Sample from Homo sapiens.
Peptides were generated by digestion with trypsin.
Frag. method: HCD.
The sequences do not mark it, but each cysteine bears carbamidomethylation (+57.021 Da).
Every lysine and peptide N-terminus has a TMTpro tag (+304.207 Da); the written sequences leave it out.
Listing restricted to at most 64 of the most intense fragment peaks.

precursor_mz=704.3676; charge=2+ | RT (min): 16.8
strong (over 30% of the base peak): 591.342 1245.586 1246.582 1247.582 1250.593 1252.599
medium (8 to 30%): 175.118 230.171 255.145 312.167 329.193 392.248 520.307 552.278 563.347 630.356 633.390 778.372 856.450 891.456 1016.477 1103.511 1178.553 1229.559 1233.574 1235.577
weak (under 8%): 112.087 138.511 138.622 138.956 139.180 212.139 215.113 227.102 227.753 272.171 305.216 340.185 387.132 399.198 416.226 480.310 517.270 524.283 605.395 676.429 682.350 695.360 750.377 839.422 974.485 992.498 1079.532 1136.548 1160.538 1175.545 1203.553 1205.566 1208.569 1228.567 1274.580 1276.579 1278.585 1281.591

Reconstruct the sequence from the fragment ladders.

The precursor, m/z 704.3676 with charge state 2+, has neutral mass 1406.721 Da.

y-ion series, C-terminus onward, starting at 19.018 (water plus a proton):
y1 175.118: +156.100 = R
y2 272.171: +97.053 = P
y3 329.193: +57.022 = G
y4 416.226: +87.033 = S
y5 517.270: +101.044 = T
y6 630.356: +113.086 = L/I
y8 856.450: +226.094 = a gap that may be E + P (this step gives no order)
y9 1016.477: +160.027 = C(+57.02)
From the last y ion to the intact peptide (MH+): 391.25 = S with the terminal +304.21

With a proton (1.007) as the starting point, the b ladder from the N-terminus reads:
b1 392.248: +391.241 = S with the terminal +304.21
b2 552.278: +160.030 = C(+57.02)
b4 778.372: +226.094 = a gap that may be E + P (this step gives no order)
b5 891.456: +113.084 = L/I
b6 992.498: +101.042 = T
b7 1079.532: +87.034 = S
b8 1136.548: +57.016 = G
Remainder from the last b ion to MH+ minus water: 253.17 = a gap that may be P + R (this step gives no order)

These steps get as far as SC(226.094 Da)LTSGPR, leaving the gaps open. L = Leu or Ile.

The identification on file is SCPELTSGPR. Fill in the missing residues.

226.094: PE, 226.095 by calculation
The whole peptide comes to 1406.715 Da, against 1406.721 measured.

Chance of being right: 99%
Peak labels:
175.118 → y_1
272.171 → y_2
329.193 → y_3
416.226 → y_4
517.270 → y_5
630.356 → y_6
856.450 → y_8
1016.477 → y_9
392.248 → b_1
552.278 → b_2
778.372 → b_4
891.456 → b_5
992.498 → b_6
1079.532 → b_7
1136.548 → b_8
255.145 → y_2-NH3
312.167 → y_3-NH3
399.198 → y_4-NH3
839.422 → y_8-NH3
974.485 → b_6-H2O
524.283 → a_2
750.377 → a_4
695.360 → precursor-H2O++
340.185 → PEL internal
387.132 → CPE internal
112.087 → R-NH3 immonium
305.216 → whole tag